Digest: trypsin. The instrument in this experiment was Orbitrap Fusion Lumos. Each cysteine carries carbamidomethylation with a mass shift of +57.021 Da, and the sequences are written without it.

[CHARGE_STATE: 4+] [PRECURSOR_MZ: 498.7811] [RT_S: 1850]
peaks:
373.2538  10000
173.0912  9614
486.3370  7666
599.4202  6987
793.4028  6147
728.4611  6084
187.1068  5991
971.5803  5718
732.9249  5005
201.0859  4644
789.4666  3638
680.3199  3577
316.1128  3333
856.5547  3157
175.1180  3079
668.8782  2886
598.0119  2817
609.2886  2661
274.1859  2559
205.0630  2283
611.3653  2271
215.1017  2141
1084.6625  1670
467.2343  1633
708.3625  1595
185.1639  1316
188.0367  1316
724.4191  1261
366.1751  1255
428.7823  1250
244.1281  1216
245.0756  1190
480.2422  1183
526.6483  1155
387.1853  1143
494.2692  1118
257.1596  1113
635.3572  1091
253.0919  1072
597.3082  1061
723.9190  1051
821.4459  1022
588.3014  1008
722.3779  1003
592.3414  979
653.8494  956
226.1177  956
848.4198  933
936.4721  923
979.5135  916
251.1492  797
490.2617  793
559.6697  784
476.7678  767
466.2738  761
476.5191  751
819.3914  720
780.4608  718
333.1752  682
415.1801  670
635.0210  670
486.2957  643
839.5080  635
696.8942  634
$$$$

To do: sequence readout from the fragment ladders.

The precursor has m/z 498.7811 and charge 4+, which gives a neutral mass of 1991.095 Da.

y series, C-terminal residue first, counted from water plus a proton (19.018):
y1 175.1180: +156.1002 = R
y2 274.1859: +99.0679 = V
y3 373.2538: +99.0679 = V
y4 486.3370: +113.0832 = L/I
y5 599.4202: +113.0832 = L/I
y6 728.4611: +129.0409 = E
y7 856.5547: +128.0936 = K
y8 971.5803: +115.0256 = D
y9 1084.6625: +113.0822 = L/I
Remaining mass between the last y ion and MH+: 907.44 = a gap, left open

Reading from the N-terminal end, the b series starts at a proton (1.007):
b2 201.0859: +200.0786 = possibly A + E
b3 316.1128: +115.0269 = D
b4 415.1801: +99.0673 = V

Between the cleavages of b 415.1801 and y 1084.6625, by the precursor mass: 493.27 = a gap, left open

Putting the steps together: {200.0786}DV{493.27}LDKELLVVR. This is not a full sequence. I and L are not distinguished.

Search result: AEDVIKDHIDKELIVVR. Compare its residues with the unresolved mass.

200.0786 = AE (calculated 200.080)
493.27 = IKDH (calculated 493.265)
The peptide's calculated mass is 1991.105 Da.

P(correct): 99%
Assigned peaks:
373.2538	y3
173.0912	a2
486.3370	y4
599.4202	y5
728.4611	y6
187.1068	internal-DV-28
971.5803	y8
732.9249	y12^2+
201.0859	b2
789.4666	y13^2+
316.1128	b3
856.5547	y7
175.1180	y1
668.8782	y11^2+
598.0119	y15^3+
274.1859	y2
611.3653	y10^2+
215.1017	internal-DV
1084.6625	y9
724.4191	y12-17^2+
366.1751	internal-DHI
428.7823	y7^2+
244.1281	internal-KD
245.0756	internal-ED
526.6483	y13^3+
387.1853	a4
494.2692	internal-IKDH
257.1596	y2-17
253.0919	internal-DH
723.9190	y12-18^2+
251.1492	internal-HI
559.6697	y14^3+
780.4608	y13-18^2+
415.1801	b4
486.2957	y8^2+